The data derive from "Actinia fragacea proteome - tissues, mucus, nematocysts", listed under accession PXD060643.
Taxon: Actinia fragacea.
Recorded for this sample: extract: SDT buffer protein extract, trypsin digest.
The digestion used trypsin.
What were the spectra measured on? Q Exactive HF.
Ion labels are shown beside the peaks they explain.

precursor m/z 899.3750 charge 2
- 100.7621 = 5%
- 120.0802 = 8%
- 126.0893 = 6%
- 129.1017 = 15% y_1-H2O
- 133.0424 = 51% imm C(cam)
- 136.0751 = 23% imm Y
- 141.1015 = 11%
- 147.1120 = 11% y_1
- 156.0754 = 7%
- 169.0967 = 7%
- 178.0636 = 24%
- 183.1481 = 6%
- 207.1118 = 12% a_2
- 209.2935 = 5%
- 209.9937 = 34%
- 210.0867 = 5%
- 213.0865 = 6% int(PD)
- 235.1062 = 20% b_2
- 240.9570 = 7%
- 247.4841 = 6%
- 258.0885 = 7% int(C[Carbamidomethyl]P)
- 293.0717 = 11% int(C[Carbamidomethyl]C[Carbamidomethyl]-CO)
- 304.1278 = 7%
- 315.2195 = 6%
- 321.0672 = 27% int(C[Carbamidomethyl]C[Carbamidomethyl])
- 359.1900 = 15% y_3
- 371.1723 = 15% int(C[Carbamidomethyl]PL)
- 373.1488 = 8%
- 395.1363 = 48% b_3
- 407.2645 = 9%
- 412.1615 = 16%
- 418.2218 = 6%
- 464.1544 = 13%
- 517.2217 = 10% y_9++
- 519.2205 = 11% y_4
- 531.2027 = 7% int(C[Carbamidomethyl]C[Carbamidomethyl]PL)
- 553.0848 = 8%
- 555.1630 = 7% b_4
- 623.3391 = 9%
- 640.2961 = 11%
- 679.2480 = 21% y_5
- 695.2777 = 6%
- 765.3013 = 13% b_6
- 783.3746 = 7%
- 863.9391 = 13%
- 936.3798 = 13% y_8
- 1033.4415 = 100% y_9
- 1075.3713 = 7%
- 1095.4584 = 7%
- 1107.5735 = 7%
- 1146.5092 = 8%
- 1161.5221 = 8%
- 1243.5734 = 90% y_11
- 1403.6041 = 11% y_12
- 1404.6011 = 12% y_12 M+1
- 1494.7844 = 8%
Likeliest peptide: YAC[Carbamidomethyl]C[Carbamidomethyl]PLPSAVC[Carbamidomethyl]C[Carbamidomethyl]PDK
Est. probability: 0.99
Modified residues: carbamidomethylation on C3, carbamidomethylation on C4, carbamidomethylation on C11 and carbamidomethylation on C12 | Calculated monoisotopic mass: 1796.7354 Da | Explained intensity: 65% | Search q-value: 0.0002 | Protein match: Progranulin-like (LOC116298313, A0A6P8IC93) | Residues the ladder does not order: Y1-A2, P5-L6, S8-V10, P13-D14